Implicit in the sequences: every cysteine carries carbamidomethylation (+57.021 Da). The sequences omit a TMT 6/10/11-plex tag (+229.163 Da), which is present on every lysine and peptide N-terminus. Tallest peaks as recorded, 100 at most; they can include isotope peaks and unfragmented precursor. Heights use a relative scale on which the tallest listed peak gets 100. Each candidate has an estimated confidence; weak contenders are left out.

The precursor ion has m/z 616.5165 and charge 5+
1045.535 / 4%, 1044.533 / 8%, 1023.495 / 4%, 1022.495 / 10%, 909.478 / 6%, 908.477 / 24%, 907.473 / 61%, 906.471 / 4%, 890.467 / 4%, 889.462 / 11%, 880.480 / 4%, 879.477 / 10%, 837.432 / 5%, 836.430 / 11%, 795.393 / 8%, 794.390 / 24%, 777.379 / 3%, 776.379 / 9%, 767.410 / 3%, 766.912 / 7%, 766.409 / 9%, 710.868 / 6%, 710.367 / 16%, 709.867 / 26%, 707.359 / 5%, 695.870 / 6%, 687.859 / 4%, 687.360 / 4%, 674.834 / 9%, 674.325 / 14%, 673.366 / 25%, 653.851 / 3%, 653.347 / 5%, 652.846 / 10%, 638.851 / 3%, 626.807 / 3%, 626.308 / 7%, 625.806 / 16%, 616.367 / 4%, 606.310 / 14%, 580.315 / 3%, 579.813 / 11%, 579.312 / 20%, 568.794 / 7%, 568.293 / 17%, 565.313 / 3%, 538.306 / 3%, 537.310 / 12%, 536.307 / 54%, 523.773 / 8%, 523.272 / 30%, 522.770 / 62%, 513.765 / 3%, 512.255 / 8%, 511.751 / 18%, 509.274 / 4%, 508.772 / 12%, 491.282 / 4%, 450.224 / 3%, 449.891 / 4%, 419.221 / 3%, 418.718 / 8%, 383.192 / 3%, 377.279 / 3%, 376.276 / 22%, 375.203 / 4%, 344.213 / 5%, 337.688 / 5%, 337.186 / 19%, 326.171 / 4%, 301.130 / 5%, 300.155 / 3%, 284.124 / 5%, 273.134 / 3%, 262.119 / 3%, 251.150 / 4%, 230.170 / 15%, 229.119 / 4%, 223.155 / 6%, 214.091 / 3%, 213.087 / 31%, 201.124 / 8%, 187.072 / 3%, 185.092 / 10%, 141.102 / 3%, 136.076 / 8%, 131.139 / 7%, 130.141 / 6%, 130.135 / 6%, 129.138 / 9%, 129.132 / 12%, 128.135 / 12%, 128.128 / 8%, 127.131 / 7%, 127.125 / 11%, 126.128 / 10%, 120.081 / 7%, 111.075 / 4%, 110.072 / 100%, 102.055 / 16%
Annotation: y1 (376.28); y2 (536.31); y3 (673.37); y3 2+ (337.19); y4 (836.43); y4 2+ (418.72); y6 (1022.50); y6 2+ (511.75); y7 2+ (568.29); y8 2+ (625.81); y9 3+ (449.89); b1 (344.21); b2 (491.28); b3 (606.31); b4 (707.36); b5 (794.39); b6 (907.47); b7 (1044.53); b7 2+ (522.77); b8 2+ (579.31); b9 2+ (652.85); b10 2+ (709.87); b11 2+ (766.41); b5-H2O (776.38); b6-H2O (889.46); b7-H2O 2+ (513.77); b14-NH3 2+ (906.47); a6 (879.48); internal-PD-CO (185.09); internal-GE (187.07); internal-SL (201.12); internal-PD (213.09); internal-LH-CO (223.16); internal-DI (229.12); internal-LH (251.15); internal-FN (262.12); internal-YH-CO (273.13); internal-APD (284.12); internal-IGE (300.16); internal-YH (301.13); internal-PDI (326.17); internal-IFN (375.20); internal-PDIG (383.19); imm(E) (102.06); imm(H) (110.07); imm(F) (120.08); imm(Y) (136.08); intact tag (230.17); tag reporter (126.13); tag reporter (127.13); tag reporter (127.13); tag reporter (128.13); tag reporter (128.14); tag reporter (129.13); tag reporter (129.14); tag reporter (130.14); tag reporter (130.14); tag reporter (131.14); imm(H) iso1 (111.08); internal-PD iso1 (214.09); y3 2+ iso1 (337.69); y1 iso1 (377.28); y4 2+ iso1 (419.22); y9 3+ iso1 (450.22); y6 2+ iso1 (512.26); b7 2+ iso1 (523.27); b7 2+ iso2 (523.77); y2 iso1 (537.31); y7 2+ iso1 (568.79); b8 2+ iso1 (579.81); b8 2+ iso2 (580.32); y8 2+ iso1 (626.31); y8 2+ iso2 (626.81); b9 2+ iso1 (653.35); b9 2+ iso2 (653.85); b10 2+ iso1 (710.37); b10 2+ iso2 (710.87); b11 2+ iso1 (766.91); b11 2+ iso2 (767.41); b5-H2O iso1 (777.38); b5 iso1 (795.39); y4 iso1 (837.43); a6 iso1 (880.48); b6-H2O iso1 (890.47); b6 iso1 (908.48); b6 iso2 (909.48); y6 iso1 (1023.50); b7 iso1 (1045.54)
Possible sequences: {"NFDTSLHIFNLEAPDIGEYHCK": 0.99}
PTMs: only the fixed ones | Elemental formula: C133[13C]8H210N32[15N]2O41S | Theoretical neutral mass: 3077.5323 Da | Intensity explained: 94% | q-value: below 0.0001 | Order not shown by the fragments: E12-A13, G17-E18

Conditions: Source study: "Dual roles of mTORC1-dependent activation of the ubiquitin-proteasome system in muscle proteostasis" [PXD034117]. This sample is of Mus musculus origin. Experimental condition: material: skeletal muscle. The proteins underwent trypsin digestion. Mass spectrometer: Q Exactive HF.